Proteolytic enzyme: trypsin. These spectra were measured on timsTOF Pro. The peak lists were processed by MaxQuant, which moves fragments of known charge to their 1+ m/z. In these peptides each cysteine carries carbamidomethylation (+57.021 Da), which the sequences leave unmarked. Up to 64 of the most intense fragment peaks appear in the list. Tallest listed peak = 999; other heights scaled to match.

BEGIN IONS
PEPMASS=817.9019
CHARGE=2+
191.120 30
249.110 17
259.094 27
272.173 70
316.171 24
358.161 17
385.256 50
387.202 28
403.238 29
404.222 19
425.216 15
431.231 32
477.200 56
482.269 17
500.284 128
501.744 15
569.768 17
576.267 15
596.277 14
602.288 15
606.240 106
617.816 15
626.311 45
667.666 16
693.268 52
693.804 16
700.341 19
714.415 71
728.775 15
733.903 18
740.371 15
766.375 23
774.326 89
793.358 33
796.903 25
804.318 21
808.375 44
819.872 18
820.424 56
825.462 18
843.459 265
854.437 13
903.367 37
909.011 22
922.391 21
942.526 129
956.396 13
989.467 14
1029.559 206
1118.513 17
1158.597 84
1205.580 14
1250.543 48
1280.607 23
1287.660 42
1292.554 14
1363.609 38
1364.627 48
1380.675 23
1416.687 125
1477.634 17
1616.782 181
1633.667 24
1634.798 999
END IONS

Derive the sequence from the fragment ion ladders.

Precursor (2+) at m/z 817.9019: neutral mass 1633.789 Da.

Start at 19.018 (water plus a proton) and follow the y series from the C-terminus:
y2 272.173: +253.155 = a gap that could be P + R
y3 385.256: +113.083 = L/I
y4 500.284: +115.028 = D
y? 714.415: +214.131 = a gap that could be L/I + T
y? 843.459: +129.044 = E
y? 942.526: +99.067 = V
y? 1029.559: +87.033 = S
y? 1158.597: +129.038 = E
y? 1416.687: +258.090 = a mass that would fit E + E
The last y ion falls 218.11 short of MH+, which corresponds to a gap that could be A + F

b fragments, read from the N-terminus, starting with one proton (1.007):
b? 477.200: +476.193 = an open gap
b? 606.240: +129.040 = E
b? 693.268: +87.028 = S
b? 1250.543: +557.275 = an open gap
Final b -> MH+ less water: 366.24 = an open gap

So far the sequence reads <gap 218.11><gap 258.090>ESVE<gap 214.131>DL<gap 253.155>, with masses in place of the unread parts. L = Leu or Ile.

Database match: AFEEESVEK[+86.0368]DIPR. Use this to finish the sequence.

218.11: AF, 218.106 by calculation
258.090: EE, 258.085 by calculation
214.131: K[+86.0368], 214.132 by calculation
253.155: PR, 253.154 by calculation
The peptide's calculated mass is 1633.784 Da.

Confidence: high
Interpreted peaks:
| m/z | ion |
|---|---|
| 191.120 | a2 |
| 259.094 | internal EE |
| 272.173 | y2 |
| 385.256 | y3 |
| 477.200 | b4 |
| 482.269 | y4-H2O |
| 500.284 | y4 |
| 606.240 | b5 |
| 693.268 | b6 |
| 700.341 | y11-NH3 2+ |
| 714.415 | y5 |
| 774.326 | b7-H2O |
| 843.459 | y6 |
| 903.367 | b8-H2O |
| 942.526 | y7 |
| 1029.559 | y8 |
| 1158.597 | y9 |
| 1250.543 | b10 |
| 1416.687 | y11 |
| 1634.798 | precursor |